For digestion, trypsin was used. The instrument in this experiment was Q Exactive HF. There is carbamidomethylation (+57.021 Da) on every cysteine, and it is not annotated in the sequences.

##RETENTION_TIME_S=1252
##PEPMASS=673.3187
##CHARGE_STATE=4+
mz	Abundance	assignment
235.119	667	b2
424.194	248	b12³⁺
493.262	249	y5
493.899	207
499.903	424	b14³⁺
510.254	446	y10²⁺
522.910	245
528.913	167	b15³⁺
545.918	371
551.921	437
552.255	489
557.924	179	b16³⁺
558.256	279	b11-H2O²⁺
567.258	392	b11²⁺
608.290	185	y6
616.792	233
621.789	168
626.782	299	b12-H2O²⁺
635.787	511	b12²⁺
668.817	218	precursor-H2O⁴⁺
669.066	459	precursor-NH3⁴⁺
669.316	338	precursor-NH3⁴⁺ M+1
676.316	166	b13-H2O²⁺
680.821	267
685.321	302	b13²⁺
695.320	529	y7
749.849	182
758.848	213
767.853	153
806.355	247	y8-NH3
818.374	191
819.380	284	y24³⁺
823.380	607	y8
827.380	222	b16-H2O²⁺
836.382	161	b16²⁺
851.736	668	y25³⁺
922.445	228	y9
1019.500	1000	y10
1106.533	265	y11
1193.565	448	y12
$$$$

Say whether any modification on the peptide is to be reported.
None.

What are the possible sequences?
HPGSSHRDTASHVQSSPVQSDSSTAK 0.99